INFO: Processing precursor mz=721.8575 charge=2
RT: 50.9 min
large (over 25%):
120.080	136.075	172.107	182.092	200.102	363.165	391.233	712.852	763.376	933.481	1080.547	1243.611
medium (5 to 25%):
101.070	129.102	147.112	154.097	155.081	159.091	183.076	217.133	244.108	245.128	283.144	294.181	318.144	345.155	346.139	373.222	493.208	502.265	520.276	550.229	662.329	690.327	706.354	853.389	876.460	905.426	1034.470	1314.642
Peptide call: QAYFGLGWEPFK
Confidence: almost certain
Runners-up: nothing close
Modifications: none
Molecular formula: C72H95N15O17
Calculated mass: 1441.7030 Da
Mass error: -1.8 ppm
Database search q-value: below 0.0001
Observed mass: 1441.700 Da
Peak annotations:
mz,ion
101.07,a1
120.08,F immonium
129.10,y1-H2O
136.08,Y immonium
147.11,y1
159.09,W immonium
172.11,a2
182.09,b2-H2O
183.08,b2-NH3
200.10,b2
217.13,internal PF-CO
244.11,internal GW
245.13,internal PF
294.18,y2
345.16,b3-H2O
346.14,b3-NH3
363.17,b3
373.22,y3-H2O
391.23,y3
493.21,b4-NH3
502.27,y4-H2O
520.28,y4
550.23,b5-NH3
662.33,b6-H2O
706.35,y5
712.85,precursor-H2O++
763.38,y6
876.46,y7
905.43,b8-H2O
933.48,y8
1034.47,b9-H2O
1080.55,y9
1243.61,y10
1314.64,y11

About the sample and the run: The sample material stems from Prevotella intermedia ATCC 25611 = DSM 20706. Experimental condition: strain: ATCC 25611. The protease here was trypsin. Tandem mass spectra were obtained on Orbitrap Fusion Lumos.